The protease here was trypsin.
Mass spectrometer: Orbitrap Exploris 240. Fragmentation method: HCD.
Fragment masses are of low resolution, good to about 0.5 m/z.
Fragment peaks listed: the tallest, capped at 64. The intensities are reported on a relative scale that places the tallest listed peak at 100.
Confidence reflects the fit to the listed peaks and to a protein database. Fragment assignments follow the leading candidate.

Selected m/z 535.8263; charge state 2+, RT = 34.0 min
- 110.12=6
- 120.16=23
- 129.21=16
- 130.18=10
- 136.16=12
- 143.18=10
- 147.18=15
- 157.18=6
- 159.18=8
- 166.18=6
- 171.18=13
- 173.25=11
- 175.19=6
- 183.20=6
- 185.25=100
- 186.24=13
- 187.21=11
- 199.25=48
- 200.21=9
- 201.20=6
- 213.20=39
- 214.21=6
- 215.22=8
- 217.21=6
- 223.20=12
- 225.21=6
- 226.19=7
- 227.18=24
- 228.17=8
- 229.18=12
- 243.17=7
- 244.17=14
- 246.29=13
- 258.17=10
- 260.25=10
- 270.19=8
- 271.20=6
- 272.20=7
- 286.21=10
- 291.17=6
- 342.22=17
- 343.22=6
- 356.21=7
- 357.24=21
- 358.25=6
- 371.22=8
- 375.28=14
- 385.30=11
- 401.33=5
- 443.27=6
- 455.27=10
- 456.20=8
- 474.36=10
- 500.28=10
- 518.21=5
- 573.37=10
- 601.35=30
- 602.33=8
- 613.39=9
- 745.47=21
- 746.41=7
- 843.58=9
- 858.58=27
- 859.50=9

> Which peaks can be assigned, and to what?
129.21 (y1-H2O), 147.18 (y1), 185.25 (a2), 213.20 (b2), 229.18 (y2-NH3), 246.29 (y2), 357.24 (y3-H2O), 375.28 (y3), 474.36 (y4), 573.37 (y5), 745.47 (y7), 746.41 (y7 13C), 858.58 (y8), 859.50 (y8 13C)

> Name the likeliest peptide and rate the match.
{"LVLGDVVEVK": 0.99}